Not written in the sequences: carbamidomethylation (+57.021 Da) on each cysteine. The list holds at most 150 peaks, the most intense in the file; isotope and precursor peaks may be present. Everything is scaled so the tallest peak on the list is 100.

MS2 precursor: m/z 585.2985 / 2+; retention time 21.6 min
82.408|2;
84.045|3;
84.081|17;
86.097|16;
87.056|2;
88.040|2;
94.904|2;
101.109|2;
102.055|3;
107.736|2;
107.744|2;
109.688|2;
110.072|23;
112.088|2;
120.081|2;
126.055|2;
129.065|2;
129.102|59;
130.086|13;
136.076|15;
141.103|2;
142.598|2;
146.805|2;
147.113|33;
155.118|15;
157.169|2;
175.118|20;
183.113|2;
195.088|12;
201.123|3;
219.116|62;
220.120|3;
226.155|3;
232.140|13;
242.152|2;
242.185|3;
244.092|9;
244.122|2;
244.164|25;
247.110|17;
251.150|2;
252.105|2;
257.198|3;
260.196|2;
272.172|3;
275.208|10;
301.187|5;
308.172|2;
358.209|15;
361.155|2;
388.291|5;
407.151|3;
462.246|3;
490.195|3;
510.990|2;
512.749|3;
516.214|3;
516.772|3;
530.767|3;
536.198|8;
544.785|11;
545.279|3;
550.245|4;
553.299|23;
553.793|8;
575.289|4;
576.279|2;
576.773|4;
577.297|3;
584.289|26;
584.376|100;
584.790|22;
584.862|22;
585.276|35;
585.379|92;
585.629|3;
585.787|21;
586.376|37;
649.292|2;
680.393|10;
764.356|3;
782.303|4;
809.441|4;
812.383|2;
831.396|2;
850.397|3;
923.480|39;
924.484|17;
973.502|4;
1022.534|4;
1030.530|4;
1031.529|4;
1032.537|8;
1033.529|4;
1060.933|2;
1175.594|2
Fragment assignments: imm E-H2O (84.045), imm K-NH3 (84.081), imm L/I (86.097), imm N (87.056), imm K (101.109), imm E (102.055), y1-H2O (129.102), y1-NH3 (130.086), imm Y (136.076), y1 (147.113), b2-CH4SO (183.113), a2 (219.116), a2 M+1 (220.120), b2 (247.110), y2-H2O (257.198), y2 (275.208), b3 (361.155), y3 (388.291), y7 2+ (462.246), b4 (490.195), internal-NEYE (536.198), p-CH4SO 2+ (553.299), y5 (680.393), b6 (782.303), y6 (809.441), y7 (923.480), y7 M+1 (924.484)
Match: M[Oxidation]VNEYEIKK
Estimated probability: 99%
Other possibilities: none
PTMs: oxidation on M1
Molecular formula: C51H84N12O17S
Bonds covered: 6 of 8

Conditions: The proteins were cleaved with trypsin.